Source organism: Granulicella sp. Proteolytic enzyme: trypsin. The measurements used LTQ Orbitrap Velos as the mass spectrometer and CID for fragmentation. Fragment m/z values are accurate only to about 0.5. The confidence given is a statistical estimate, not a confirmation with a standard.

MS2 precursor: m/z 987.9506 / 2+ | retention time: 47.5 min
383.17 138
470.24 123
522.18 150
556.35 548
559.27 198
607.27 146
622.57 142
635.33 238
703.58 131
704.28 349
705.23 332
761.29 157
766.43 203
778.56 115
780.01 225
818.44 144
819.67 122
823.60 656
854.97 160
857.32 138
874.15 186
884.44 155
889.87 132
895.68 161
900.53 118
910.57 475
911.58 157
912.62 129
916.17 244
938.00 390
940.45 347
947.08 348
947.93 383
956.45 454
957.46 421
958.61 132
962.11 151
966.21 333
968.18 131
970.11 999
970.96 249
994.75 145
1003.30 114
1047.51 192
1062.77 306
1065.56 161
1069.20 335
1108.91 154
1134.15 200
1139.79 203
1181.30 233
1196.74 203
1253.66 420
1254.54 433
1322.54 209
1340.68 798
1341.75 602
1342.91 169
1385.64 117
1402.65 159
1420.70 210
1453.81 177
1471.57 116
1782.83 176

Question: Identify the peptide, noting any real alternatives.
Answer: GSM(+15.99)ETLSGGGTASGPLSFM(+15.99)R (high)

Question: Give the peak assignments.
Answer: 522.18 is b5 | 556.35 is y4 | 607.27 is a6 | 635.33 is b6 | 704.28 is b7-H2O | 761.29 is b8-H2O | 766.43 is y6 | 818.44 is b9-H2O | 823.60 is y7 | 910.57 is y8 | 911.58 is y8 iso1 | 916.17 is y18++ | 1047.51 is b12-H2O | 1065.56 is b12 | 1196.74 is y12 | 1253.66 is y13 | 1340.68 is y14 | 1341.75 is y14 iso1 | 1453.81 is y15 | 1782.83 is b19-H2O

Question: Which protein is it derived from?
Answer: Vitamin B12-dependent ribonucleotide reductase (HDF16_000076, A0A7W7Z918, Granulicella aggregans), residues 233 to 252 (shared; other genes: 1).

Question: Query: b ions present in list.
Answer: b5, b6 and b12.